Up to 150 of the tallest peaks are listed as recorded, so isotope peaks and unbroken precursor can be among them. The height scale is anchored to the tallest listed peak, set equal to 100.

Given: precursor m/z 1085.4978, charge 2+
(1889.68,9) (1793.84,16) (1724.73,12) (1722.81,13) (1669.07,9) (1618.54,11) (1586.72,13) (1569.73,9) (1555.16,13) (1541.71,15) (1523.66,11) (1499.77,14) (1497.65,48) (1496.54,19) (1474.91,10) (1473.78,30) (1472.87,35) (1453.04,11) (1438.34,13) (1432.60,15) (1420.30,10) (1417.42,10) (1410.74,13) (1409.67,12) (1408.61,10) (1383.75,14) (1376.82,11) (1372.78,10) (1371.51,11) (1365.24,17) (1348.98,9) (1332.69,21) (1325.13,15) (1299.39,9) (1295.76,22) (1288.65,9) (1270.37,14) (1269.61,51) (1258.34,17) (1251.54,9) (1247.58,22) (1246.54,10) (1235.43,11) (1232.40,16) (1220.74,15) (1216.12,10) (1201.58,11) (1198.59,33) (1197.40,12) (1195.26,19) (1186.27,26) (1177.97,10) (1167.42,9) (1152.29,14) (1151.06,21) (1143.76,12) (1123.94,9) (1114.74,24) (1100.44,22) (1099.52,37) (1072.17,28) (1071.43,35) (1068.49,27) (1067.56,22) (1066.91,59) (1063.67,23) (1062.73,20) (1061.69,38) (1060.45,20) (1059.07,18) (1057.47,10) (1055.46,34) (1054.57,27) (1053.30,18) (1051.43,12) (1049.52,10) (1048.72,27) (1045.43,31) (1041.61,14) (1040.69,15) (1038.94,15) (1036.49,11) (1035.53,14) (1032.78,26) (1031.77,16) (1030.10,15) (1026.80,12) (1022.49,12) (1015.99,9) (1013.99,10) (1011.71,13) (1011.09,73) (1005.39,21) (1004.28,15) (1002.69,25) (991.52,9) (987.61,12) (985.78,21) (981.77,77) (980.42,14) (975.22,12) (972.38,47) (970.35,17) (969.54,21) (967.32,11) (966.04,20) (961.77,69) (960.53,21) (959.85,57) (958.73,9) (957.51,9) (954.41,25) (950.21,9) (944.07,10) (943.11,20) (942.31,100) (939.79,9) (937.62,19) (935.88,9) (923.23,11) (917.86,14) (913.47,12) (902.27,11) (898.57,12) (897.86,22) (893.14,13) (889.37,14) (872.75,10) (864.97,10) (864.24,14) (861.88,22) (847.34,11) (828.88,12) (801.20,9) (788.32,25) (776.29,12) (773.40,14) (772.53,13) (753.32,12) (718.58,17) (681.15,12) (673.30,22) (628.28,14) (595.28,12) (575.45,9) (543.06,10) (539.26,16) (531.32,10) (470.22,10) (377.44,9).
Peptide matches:
* TEEEAIDLANDSTYGLAGAVM | 75%
Measured neutral mass: 2168.981 Da
Peak labels: 1269.61 y13 | 1497.65 y15 | 972.38 b9 | 1198.59 y12 | 1068.49 b10-18 | 954.41 b9-18 | 788.32 b7 | 673.30 b6 | 969.54 y10 | 970.35 y10+i | 1793.84 b17 | 1722.81 b16 | 1201.58 b11 | 1288.65 b12 | 1251.54 y13-18

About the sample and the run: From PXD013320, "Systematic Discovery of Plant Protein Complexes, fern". The analysed material came from Ceratopteris richardii. The proteins had been digested by trypsin. The instrument in this experiment was Orbitrap Fusion. MS2 resolution: low (0.5 m/z tolerance).